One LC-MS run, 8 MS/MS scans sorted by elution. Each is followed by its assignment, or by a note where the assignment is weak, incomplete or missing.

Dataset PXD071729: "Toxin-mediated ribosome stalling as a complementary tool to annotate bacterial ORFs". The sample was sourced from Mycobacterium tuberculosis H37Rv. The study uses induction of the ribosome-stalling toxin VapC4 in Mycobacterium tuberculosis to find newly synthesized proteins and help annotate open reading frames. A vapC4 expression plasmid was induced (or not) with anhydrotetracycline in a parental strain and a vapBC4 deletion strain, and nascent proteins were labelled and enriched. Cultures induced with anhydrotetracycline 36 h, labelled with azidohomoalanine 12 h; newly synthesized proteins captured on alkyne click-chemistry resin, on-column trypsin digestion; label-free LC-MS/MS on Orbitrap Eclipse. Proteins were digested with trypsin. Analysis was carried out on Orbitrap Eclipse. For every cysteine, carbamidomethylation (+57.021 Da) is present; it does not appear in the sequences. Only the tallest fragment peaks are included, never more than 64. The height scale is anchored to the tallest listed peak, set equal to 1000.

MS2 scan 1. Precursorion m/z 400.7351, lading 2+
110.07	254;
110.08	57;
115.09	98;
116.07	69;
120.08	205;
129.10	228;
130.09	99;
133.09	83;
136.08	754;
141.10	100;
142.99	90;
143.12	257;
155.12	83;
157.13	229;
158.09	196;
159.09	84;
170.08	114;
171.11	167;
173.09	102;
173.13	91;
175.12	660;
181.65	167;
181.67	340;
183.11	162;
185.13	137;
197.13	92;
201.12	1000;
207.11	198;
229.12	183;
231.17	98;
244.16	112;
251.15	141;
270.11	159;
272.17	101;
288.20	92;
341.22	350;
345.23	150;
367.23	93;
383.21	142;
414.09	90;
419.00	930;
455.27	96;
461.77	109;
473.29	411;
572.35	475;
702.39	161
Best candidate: DLVQGIR
ID confidence: high
Could also be: n/a
Peak annotations: y1-NH3 158.09, y1 175.12, a2 201.12, b2 229.12, y2 288.20, int LVQ 341.22, y3 345.23, y4 473.29, y5 572.35

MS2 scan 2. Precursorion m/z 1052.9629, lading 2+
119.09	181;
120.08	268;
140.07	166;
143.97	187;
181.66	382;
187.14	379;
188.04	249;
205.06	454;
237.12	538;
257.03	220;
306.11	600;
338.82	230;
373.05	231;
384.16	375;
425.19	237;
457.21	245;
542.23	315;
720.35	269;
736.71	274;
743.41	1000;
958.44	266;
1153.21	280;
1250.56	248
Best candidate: TISEAGQAM[+15.9949]ASTEGNVTGM[+15.9949]FA
ID confidence: low
Could also be: n/a
Peak annotations: imm(F) 120.08, a2 187.14, y2 237.12, int M[+15.9949]AS 306.11, y3 384.16, y5 542.23, b10-H2O 958.44

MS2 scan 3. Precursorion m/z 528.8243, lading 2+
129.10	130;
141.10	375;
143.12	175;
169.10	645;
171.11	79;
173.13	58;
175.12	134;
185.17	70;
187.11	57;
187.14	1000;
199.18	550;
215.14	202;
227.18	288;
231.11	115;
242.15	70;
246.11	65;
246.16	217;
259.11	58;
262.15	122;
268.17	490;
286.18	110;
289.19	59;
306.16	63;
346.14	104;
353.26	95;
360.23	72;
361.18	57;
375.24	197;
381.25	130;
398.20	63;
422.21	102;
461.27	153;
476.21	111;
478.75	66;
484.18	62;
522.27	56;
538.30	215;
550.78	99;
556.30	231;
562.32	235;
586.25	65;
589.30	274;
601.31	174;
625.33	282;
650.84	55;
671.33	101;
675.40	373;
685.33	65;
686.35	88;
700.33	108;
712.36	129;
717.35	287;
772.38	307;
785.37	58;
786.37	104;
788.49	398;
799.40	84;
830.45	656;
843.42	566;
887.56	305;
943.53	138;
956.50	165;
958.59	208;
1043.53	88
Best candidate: LLANAISNLK
ID confidence: low
Could also be: n/a
Peak annotations: y1-H2O 129.10, a2 199.18, b2 227.18, y4 461.27
Further peaks fit a co-eluting peptide: TIAVTGSIATDHLMR, charge 3, m/z 529.28; its peaks: y1 175.12, b2 215.14, b3 286.18, y2 306.16, y4 556.30, y5 671.33, y6 772.38, y7 843.42, y8 956.50, y9 1043.53

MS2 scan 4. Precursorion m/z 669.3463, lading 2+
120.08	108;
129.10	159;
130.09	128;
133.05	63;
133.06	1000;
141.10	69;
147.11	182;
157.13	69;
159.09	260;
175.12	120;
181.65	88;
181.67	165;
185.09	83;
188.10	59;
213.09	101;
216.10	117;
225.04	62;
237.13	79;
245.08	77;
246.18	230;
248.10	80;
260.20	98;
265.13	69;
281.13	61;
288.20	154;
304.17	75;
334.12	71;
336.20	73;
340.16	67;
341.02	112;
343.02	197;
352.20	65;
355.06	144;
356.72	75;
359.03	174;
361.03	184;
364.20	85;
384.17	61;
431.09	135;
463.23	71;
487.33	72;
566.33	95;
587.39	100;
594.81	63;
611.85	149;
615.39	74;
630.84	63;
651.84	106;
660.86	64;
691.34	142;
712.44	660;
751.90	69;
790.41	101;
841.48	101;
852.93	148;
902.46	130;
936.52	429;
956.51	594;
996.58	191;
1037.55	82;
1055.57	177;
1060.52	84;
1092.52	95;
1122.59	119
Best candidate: NTWPDHIIDVK
ID confidence: fairly high
Could also be: n/a
Peak annotations: y1-H2O 129.10, y1-NH3 130.09, y1 147.11, imm(W) 159.09, a2 188.10, b2 216.10, y2 246.18, b3-H2O 384.17, y8 936.52, b9 1092.52, y9 1122.59

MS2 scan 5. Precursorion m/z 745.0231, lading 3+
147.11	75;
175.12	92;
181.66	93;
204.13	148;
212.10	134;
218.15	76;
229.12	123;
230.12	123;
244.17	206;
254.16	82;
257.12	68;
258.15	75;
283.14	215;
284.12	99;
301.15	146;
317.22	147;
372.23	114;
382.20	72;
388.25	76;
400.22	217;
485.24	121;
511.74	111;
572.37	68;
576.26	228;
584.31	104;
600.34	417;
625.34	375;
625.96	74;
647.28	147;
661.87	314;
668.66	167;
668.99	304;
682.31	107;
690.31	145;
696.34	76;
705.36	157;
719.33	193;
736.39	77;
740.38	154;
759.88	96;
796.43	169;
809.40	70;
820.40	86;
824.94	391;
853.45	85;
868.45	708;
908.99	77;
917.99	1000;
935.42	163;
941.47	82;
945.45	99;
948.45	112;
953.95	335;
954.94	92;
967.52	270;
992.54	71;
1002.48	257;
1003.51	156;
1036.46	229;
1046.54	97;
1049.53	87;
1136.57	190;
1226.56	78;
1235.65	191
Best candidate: AGTPPDALFHDEEIDGPAPQR
ID confidence: fairly high
Could also be: n/a
Peak annotations: y1 175.12, b3-H2O 212.10, b3 230.12, int PDA 284.12, y3 400.22, y6 625.34, y18^3 668.66, y18^3 13C 668.99, y12^2 682.31, b8-H2O 705.36, y7 740.38, y8 853.45, y17-NH3^2 945.45, y17^2 953.95, y18^2 1002.48, y11 1226.56
Further peaks fit a co-eluting peptide: VEAGQVIADGPCTDDGEMALGK, charge 3, m/z 745.01; its peaks: y1 147.11, y2 204.13, b2 229.12, y3 317.22, y4 388.25, b5 485.24, b6 584.31, y9 935.42, y10 1036.46

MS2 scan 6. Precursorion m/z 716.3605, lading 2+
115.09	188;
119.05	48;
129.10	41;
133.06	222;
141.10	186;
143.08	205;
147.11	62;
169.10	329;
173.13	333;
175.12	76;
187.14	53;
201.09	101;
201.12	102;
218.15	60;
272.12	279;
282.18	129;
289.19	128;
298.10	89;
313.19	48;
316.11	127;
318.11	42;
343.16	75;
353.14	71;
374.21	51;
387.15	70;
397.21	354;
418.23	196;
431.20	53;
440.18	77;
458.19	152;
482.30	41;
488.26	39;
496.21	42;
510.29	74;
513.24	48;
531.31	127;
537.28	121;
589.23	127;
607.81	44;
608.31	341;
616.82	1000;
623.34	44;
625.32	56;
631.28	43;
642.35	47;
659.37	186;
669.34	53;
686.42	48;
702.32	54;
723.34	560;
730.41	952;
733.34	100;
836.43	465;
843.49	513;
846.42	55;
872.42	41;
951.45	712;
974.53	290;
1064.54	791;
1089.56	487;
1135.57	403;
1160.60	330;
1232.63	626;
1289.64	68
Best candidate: AAEADMIAQIEAAK
ID confidence: high
Could also be: n/a
Peak annotations: a2 115.09, y1-H2O 129.10, b2 143.08, y1 147.11, y2-NH3 201.12, y2 218.15, b3 272.12, y3 289.19, int EAD-H2O 298.10, int IAQ 313.19, int EAD 316.11, int ADM 318.11, b4 343.16, int AEAD 387.15, y4 418.23, int ADMI 431.20, b5-H2O 440.18, b5 458.19, y5 531.31, b6 589.23, y6-NH3 642.35, y6 659.37, b7 702.32, y7 730.41, y8 843.49, y9 974.53, y10 1089.56, y11 1160.60, y12 1289.64
Further peaks fit a co-eluting peptide: TVPALDIDAYAQR, charge 2, m/z 716.88; its peaks: y1 175.12, y3 374.21, b5 482.30, y4 537.28, y5 608.31, y6 723.34, y7 836.43, y8 951.45, y9 1064.54, y10 1135.57, y11 1232.63

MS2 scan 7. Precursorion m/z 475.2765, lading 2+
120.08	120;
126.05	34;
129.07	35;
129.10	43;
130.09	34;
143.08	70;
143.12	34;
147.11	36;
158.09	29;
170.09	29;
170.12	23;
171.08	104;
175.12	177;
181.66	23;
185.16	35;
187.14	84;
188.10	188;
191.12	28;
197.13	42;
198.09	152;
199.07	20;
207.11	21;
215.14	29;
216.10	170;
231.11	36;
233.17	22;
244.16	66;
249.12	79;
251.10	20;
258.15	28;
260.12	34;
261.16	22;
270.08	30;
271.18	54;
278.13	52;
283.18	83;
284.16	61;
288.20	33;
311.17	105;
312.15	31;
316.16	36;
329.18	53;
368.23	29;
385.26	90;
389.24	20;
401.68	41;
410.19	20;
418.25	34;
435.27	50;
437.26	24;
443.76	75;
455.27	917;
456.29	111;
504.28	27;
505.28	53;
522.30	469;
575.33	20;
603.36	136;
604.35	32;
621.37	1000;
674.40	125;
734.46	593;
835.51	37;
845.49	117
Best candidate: NTIVSFLR
ID confidence: high
Could also be: n/a
Peak annotations: imm(F) 120.08, y1-NH3 158.09, y1 175.12, int TI-CO 187.14, a2 188.10, int TI-H2O 197.13, b2-H2O 198.09, b2-NH3 199.07, int TI 215.14, b2 216.10, int FL-CO 233.17, int FL 261.16, y2-NH3 271.18, y2 288.20, b3-H2O 311.17, b3-NH3 312.15, b3 329.18, y3-NH3 418.25, y3 435.27, y4-NH3 505.28, y4 522.30, y5-H2O 603.36, y5-NH3 604.35, y5 621.37, y6 734.46, y7 835.51

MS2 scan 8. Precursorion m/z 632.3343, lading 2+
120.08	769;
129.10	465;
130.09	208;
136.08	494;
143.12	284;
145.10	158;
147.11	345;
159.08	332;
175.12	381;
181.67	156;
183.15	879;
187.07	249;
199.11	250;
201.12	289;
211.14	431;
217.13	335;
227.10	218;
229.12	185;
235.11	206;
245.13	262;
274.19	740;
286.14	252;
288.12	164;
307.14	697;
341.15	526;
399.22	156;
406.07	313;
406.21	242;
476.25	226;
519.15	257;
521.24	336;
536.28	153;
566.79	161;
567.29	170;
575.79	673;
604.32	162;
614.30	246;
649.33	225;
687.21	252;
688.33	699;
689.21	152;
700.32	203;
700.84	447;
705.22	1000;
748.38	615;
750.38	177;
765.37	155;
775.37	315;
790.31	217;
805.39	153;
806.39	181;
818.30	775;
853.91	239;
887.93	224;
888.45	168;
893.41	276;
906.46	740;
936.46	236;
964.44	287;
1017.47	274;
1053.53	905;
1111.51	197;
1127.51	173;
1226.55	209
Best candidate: LPFGTPDFIEK
ID confidence: high
Could also be: n/a
Peak annotations: imm(F) 120.08, y1-H2O 129.10, y1-NH3 130.09, y1 147.11, a2 183.15, b2 211.14, y10-H2O^2 566.79, y10-H2O^2 13C 567.29, y10^2 575.79, y6 748.38, y8-H2O 888.45, y8 906.46, y9 1053.53